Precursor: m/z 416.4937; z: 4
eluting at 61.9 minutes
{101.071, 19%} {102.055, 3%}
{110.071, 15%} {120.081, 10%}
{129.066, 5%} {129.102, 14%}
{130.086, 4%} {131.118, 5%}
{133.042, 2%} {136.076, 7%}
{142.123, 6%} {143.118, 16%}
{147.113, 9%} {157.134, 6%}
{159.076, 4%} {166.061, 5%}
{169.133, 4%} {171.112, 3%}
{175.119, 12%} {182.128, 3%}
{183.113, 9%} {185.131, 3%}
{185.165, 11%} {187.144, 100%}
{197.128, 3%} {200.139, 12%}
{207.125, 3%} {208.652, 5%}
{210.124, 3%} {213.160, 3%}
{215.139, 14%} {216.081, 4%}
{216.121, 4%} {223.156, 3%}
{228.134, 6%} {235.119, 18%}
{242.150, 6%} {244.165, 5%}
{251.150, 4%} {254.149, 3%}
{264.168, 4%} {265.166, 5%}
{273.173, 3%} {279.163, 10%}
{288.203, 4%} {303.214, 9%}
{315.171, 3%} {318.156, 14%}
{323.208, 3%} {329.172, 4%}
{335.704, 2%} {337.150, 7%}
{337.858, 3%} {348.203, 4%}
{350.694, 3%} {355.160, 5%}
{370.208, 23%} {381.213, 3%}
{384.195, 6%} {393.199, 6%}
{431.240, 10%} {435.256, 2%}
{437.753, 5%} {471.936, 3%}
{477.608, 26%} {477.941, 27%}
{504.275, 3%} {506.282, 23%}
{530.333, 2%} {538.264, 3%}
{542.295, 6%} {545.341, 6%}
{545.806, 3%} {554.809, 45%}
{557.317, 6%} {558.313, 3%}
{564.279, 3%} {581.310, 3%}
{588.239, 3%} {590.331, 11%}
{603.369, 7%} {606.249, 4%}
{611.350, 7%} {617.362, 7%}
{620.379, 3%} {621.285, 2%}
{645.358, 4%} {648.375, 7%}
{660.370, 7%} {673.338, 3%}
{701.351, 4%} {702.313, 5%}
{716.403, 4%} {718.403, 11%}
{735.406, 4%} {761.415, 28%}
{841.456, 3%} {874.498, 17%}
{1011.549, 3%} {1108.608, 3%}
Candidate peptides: {"TIQVIPHITDEIKR": 0.99}
Chemical formula: C74H127N21O22
Precursor mass error: -0.5 ppm
Intensity explained: 54%
Backbone bonds with an ion: 11 of 13
Assigned peaks: 187.14 a2; 554.81 y9^2+; 761.42 y6; 370.21 y9^3+; 506.28 y8^2+; 101.07 imm(Q); 235.12 int PH; 874.50 y7; 110.07 imm(H); 215.14 b2; 175.12 y1; 200.14 y3-17^2+; 185.17 int VI-28; 303.21 y2; 660.37 y5; 611.35 y10^2+; 545.34 y4; 242.15 int IQ; 228.13 int QV; 437.75 y7^2+; 208.65 y3^2+; 264.17 y4-18^2+; 716.40 y12-17^2+; 251.15 int HI; 348.20 int IPH; 197.13 b2-18; 207.13 int PH-28; 337.86 y8^3+; 381.21 y6^2+; 545.81 y9-18^2+; 102.06 imm(E); 1011.55 y8; 213.16 int VI; 223.16 int HI-28; 564.28 int PHITD; 273.17 y4^2+; 1108.61 y9

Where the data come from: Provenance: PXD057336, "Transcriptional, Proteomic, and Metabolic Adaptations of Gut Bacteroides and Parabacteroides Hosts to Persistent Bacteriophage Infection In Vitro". Proteolysis was carried out with trypsin. Instrument used: Orbitrap Exploris 480. Fragmentation used: HCD.